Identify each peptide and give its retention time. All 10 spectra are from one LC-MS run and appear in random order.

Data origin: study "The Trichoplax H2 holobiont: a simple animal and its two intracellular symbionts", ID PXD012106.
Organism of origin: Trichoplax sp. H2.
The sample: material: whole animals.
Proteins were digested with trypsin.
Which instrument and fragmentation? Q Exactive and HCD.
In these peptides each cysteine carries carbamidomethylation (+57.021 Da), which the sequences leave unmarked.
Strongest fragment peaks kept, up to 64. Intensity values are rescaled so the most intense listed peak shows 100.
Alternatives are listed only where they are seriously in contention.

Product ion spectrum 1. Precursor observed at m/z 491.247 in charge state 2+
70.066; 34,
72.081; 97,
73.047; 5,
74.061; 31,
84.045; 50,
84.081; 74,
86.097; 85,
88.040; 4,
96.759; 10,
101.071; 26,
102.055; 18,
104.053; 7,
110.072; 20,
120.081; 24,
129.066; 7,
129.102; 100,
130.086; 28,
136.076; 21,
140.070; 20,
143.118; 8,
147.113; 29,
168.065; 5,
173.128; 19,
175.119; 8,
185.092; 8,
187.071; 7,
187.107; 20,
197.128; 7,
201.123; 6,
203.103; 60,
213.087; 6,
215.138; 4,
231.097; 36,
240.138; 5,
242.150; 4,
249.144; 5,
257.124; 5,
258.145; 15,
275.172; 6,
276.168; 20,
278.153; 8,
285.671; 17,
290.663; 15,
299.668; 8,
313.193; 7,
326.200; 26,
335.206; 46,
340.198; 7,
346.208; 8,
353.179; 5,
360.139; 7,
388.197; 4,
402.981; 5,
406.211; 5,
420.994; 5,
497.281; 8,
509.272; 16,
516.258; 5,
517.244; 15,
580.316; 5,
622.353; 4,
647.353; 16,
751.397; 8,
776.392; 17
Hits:
  TEELYAQK - 0.99
Labelled peaks:
- 74.061: a1
- 84.045: imm. E-18
- 84.081: imm. K-17
- 86.097: imm. L/I
- 101.071: imm. Q
- 102.055: imm. E
- 129.102: y1-18
- 130.086: y1-17
- 136.076: imm. Y
- 147.113: y1
- 203.103: a2
- 213.087: b2-18
- 231.097: b2
- 258.145: y2-17
- 275.172: y2
- 346.208: y3
- 360.139: b3
- 509.272: y4
- 622.353: y5
- 751.397: y6
Probable second peptide in the scan: RKPDTVEIQQMK (3+), giving y2 278.153, y3 406.211, b4 497.281, y5 647.353, y6 776.392
tR = 54.7 min

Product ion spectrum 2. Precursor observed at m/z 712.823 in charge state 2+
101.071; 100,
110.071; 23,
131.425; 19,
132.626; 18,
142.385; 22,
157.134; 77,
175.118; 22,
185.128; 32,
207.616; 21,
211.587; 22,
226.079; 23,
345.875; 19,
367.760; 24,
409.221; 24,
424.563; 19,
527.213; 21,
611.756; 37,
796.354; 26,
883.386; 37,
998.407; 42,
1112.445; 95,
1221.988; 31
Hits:
  LAQNDSGSNEFSR - 0.99
Labelled peaks:
- 101.071: imm. Q
- 157.134: a2
- 175.118: y1
- 185.128: b2
- 409.221: y3
- 611.756: y11-18^2+
- 796.354: y7
- 883.386: y8
- 998.407: y9
- 1112.445: y10
tR = 60.5 min

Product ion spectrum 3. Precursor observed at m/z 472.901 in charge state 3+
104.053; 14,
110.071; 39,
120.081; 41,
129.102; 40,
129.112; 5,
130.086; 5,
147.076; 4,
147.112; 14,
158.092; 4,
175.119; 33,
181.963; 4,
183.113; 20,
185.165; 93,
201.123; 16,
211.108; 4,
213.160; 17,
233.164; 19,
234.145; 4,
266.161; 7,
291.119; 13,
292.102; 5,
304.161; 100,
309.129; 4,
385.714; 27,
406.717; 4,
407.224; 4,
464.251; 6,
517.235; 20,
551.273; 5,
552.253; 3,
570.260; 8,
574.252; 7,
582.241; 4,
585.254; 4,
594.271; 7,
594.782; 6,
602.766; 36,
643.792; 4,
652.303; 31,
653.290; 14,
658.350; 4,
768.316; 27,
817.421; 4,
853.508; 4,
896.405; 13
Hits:
  LVGNHKDAYDER - 0.99
Labelled peaks:
- 110.071: imm. H
- 129.112: imm. R
- 158.092: y1-17
- 175.119: y1
- 185.165: a2
- 213.160: b2
- 266.161: int. HK
- 304.161: y2
- 309.129: int. GNH
- 517.235: y8^2+
- 574.252: y9^2+
- 582.241: y4
- 602.766: y10^2+
- 643.792: y11-17^2+
- 652.303: y11^2+
- 653.290: y5
- 768.316: y6
- 817.421: b8-18
- 896.405: y7
tR = 39.2 min

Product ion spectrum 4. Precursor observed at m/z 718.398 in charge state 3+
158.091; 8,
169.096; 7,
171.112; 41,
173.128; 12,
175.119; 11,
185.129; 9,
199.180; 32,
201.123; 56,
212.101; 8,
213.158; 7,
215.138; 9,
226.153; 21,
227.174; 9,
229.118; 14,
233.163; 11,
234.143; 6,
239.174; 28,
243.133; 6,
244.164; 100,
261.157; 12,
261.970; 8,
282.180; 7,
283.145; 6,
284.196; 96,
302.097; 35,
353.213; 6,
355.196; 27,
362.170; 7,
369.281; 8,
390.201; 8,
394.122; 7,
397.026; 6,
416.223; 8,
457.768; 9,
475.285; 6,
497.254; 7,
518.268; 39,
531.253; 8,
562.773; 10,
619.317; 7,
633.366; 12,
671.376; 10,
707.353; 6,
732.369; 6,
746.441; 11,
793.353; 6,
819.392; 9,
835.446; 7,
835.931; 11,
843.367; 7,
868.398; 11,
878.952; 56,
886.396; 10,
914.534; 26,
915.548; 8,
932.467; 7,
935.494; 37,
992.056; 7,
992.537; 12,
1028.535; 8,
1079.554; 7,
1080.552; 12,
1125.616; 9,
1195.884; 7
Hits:
  GLLLSCIRDPNPAIFLEPK - 0.99
Labelled peaks:
- 169.096: int. PA
- 171.112: b2
- 173.128: int. LS-28
- 185.129: int. AI
- 199.180: int. LL-28
- 201.123: int. LS
- 212.101: int. PN
- 215.138: int. LE-28
- 226.153: y2-18
- 227.174: int. LL
- 233.163: int. IF-28
- 243.133: int. LE
- 244.164: y2
- 261.157: int. IF
- 282.180: int. PAI
- 284.196: b3
- 355.196: y3-18
- 390.201: int. FLE
- 457.768: y8^2+
- 633.366: y5
- 671.376: int. PAIFLE
- 746.441: y6
- 835.446: y14^2+
- 878.952: y15^2+
- 914.534: y8
- 935.494: y16^2+
- 1125.616: b10
tR = 392.9 min

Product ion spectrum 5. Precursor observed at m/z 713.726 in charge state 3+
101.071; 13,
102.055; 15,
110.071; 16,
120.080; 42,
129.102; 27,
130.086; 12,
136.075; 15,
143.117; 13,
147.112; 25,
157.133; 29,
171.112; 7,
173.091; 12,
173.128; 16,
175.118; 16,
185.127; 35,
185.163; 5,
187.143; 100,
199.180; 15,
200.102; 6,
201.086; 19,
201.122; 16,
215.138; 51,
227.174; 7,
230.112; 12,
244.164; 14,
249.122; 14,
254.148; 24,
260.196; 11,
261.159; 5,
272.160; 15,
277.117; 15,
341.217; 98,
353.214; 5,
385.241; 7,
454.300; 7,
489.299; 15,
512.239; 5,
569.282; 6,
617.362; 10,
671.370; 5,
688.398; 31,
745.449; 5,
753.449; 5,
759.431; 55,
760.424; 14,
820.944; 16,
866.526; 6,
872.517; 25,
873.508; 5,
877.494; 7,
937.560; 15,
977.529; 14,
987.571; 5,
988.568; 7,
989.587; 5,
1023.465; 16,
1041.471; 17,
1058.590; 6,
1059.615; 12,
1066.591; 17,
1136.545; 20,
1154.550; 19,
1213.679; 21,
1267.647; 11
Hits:
  AESDLSHTLSLLIAAQTQIK - 0.99
Labelled peaks:
- 101.071: imm. Q
- 102.055: imm. E
- 110.071: imm. H
- 129.102: y1-18
- 130.086: y1-17
- 147.112: y1
- 173.091: a2
- 201.086: b2
- 260.196: y2
- 489.299: y4
- 512.239: b10-18^2+
- 617.362: y5
- 671.370: y6-17
- 688.398: y6
- 759.431: y7
- 872.517: y8
- 1023.465: b10-18
- 1041.471: b10
- 1136.545: b11-18
- 1154.550: b11
- 1267.647: b12
Probable second peptide in the scan: TLFEALDAILPPK (2+), giving b2 215.138, y2 244.164, y3 341.217, y4 454.300, y7 753.449, y8 866.526, y11 1213.679
tR = 394.8 min

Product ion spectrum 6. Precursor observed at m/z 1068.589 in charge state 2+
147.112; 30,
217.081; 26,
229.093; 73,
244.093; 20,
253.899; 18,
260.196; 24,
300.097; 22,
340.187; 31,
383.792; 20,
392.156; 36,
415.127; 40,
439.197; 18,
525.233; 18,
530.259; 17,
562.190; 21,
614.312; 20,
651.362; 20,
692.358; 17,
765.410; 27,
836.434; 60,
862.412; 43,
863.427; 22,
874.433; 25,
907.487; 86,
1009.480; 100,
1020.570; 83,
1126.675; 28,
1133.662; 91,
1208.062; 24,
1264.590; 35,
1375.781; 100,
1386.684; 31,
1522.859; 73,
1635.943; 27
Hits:
  VDQGTLFEIILAANYLDIK - 0.90
Labelled peaks:
- 147.112: y1
- 244.093: int. DQ
- 260.196: y2
- 614.312: b6
- 765.410: y6
- 907.487: y8
- 1020.570: y9
- 1133.662: y10
- 1375.781: y12
- 1522.859: y13
- 1635.943: y14
tR = 419.5 min

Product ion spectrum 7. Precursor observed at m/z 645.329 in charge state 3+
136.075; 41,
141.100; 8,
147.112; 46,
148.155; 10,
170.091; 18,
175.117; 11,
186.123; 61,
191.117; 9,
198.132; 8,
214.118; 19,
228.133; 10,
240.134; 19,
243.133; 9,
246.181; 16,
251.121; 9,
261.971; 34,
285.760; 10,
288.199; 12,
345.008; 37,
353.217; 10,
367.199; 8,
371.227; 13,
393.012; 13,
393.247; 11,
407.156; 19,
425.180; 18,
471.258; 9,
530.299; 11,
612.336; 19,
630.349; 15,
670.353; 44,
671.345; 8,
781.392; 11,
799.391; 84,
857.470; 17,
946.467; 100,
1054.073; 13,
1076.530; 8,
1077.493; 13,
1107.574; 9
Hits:
  EKLTSALNMFENYFVK - 0.99
Labelled peaks:
- 136.075: imm. Y
- 147.112: y1
- 228.133: int. LN
- 240.134: b2-18
- 246.181: y2
- 353.217: b3-18
- 371.227: b3
- 393.247: y3
- 407.156: int. ENY
- 425.180: int. NYF
- 612.336: b6-18
- 630.349: b6
- 670.353: y5
- 781.392: y6-18
- 799.391: y6
- 857.470: b8
- 946.467: y7
- 1077.493: y8
tR = 399.7 min

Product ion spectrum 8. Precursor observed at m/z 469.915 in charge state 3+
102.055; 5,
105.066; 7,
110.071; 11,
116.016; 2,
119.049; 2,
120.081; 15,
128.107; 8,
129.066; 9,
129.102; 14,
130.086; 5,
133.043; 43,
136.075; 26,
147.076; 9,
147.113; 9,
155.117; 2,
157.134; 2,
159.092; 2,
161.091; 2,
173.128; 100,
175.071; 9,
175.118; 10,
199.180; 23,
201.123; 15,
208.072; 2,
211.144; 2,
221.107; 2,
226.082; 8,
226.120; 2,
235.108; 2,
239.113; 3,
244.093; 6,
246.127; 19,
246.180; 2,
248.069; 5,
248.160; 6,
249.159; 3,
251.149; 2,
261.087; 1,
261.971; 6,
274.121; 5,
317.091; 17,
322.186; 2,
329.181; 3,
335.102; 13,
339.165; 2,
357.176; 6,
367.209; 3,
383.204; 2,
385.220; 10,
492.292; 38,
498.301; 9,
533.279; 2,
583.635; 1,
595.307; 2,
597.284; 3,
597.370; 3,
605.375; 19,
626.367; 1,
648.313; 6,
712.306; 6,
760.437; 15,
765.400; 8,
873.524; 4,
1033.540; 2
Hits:
  SISSCIYVLHTK - 0.99
Labelled peaks:
- 110.071: imm. H
- 129.102: y1-18
- 130.086: y1-17
- 133.043: imm. C(cam)
- 136.075: imm. Y
- 147.113: y1
- 173.128: a2
- 201.123: b2
- 248.160: y2
- 317.091: int. SSC-18
- 335.102: int. SSC
- 357.176: b4-18
- 367.209: y3-18
- 385.220: y3
- 498.301: y4
- 595.307: y10-18^2+
- 597.370: y5
- 760.437: y6
- 873.524: y7
- 1033.540: y8
tR = 143.3 min

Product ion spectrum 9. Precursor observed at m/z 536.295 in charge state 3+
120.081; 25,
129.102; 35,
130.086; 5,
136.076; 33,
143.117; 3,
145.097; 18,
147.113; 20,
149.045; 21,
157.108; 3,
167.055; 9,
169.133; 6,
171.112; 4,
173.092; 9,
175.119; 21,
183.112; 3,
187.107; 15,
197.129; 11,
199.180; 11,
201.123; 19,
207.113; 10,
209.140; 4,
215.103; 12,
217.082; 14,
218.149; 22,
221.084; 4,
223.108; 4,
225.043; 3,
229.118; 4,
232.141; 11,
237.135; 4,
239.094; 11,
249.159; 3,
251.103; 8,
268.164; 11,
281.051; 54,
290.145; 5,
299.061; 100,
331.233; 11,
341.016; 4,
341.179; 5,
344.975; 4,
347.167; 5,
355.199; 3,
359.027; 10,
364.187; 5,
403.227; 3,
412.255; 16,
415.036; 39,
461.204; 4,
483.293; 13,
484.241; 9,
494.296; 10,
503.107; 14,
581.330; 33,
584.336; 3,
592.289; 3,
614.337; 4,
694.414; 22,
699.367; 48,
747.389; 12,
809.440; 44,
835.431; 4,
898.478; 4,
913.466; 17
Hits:
  KSPVATDVDLSYIAK - 0.99
Labelled peaks:
- 129.102: y1-18
- 130.086: y1-17
- 136.076: imm. Y
- 147.113: y1
- 201.123: y2-17
- 218.149: y2
- 268.164: int. PVA
- 331.233: y3
- 341.179: b7-18^2+
- 355.199: int. SPVA
- 364.187: int. LSY
- 412.255: b4
- 483.293: b5
- 484.241: int. PVATD
- 494.296: y4
- 581.330: y5
- 584.336: b6
- 694.414: y6
- 699.367: b7
- 809.440: y7
- 913.466: b9
tR = 175.2 min

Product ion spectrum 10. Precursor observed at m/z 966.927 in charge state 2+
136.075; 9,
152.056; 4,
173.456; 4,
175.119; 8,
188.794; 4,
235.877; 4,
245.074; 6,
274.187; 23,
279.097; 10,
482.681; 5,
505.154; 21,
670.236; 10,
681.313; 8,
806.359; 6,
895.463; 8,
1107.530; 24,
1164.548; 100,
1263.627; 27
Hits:
  EDYDFVGPDTIYEDVR - 0.99
Labelled peaks:
- 136.075: imm. Y
- 175.119: y1
- 245.074: b2
- 274.187: y2
- 279.097: int. DY
- 505.154: b4-18
- 670.236: b5
- 681.313: y5
- 895.463: y7
- 1107.530: y9
- 1164.548: y10
- 1263.627: y11
tR = 282.5 min